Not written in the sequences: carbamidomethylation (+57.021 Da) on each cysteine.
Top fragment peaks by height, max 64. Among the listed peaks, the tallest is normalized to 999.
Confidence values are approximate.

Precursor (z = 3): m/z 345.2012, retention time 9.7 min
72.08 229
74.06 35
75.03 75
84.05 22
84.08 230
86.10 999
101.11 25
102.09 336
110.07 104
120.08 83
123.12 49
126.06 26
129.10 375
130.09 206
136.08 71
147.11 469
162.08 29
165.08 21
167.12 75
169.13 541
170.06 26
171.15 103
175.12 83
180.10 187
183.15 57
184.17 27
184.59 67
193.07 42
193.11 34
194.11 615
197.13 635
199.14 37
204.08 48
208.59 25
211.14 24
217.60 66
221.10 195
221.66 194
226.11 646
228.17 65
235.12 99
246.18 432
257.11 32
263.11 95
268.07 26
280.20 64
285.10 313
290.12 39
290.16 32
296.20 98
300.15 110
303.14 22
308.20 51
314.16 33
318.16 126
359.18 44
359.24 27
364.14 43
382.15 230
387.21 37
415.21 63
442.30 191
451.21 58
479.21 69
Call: M(+15.99)HPPLPVVK - 0.95
Error: +2.7 ppm
Explained intensity: 51%
Bond coverage: 6 of 8
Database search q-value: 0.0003
Order taken from the database: M1-H2, P6-V7
Explained peaks:
- 72.08: immonium V
- 74.06: y1++
- 84.08: immonium K-NH3
- 86.10: immonium L/I
- 101.11: immonium K
- 110.07: immonium H
- 129.10: y1-H2O+
- 130.09: y1-NH3+
- 147.11: y1+
- 221.10: b2-CH4SO+
- 221.66: y4++
- 228.17: y2-H2O+
- 246.18: y2+
- 257.11: a2+
- 285.10: b2+
- 296.20: internal PVV
- 308.20: internal PPL
- 318.16: b3-CH4SO+
- 364.14: b3-H2O+
- 382.15: b3+
- 415.21: b4-CH4SO+
- 442.30: y4+
- 451.21: a4+
- 479.21: b4+

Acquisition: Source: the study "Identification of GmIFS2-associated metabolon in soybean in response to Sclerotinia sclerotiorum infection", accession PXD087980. Sample species: Glycine max. The sample: strain: Williams 82; material: stem; genotype: GmIFS2-YFP transgenic; treatment: Sclerotinia sclerotiorum infection; extract: anti-GFP co-immunoprecipitation. Proteins were proteolysed with trypsin. The instrument in this experiment was Q Exactive.